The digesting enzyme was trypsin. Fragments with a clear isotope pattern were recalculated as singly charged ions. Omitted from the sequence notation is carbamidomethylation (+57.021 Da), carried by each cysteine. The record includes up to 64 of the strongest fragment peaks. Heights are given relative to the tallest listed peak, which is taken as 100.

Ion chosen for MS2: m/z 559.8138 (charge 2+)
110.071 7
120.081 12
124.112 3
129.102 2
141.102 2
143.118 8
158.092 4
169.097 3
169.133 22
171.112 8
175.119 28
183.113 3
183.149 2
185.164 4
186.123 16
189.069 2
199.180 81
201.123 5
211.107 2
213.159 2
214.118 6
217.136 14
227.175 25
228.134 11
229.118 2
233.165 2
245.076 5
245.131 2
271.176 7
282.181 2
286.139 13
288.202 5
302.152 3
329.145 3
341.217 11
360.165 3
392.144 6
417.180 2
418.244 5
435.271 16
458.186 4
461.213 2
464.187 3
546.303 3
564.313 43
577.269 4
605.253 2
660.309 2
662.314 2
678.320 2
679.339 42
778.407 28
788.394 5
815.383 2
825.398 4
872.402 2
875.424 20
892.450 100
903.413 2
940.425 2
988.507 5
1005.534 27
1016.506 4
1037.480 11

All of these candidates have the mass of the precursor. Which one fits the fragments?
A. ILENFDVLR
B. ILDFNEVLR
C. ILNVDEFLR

ILNVDEFLR, candidate C. Count of matched b and y ions: 5 for A, 5 for B and 10 for C.

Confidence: 0.99
Peak identities: 120.081 = immonium F; 158.092 = y1-NH3+; 175.119 = y1+; 186.123 = int. NV-CO; 199.180 = a2+; 214.118 = int. NV; 227.175 = b2+; 228.134 = int. LN; 245.076 = int. DE; 271.176 = y2-NH3+; 288.202 = y2+; 329.145 = int. NVD; 341.217 = b3+; 392.144 = int. DEF; 418.244 = y3-NH3+; 435.271 = y3+; 458.186 = int. NVDE; 546.303 = y4-H2O+; 564.313 = y4+; 662.314 = y5-NH3+; 679.339 = y5+; 778.407 = y6+; 875.424 = y7-NH3+; 892.450 = y7+; 988.507 = y8-NH3+; 1005.534 = y8+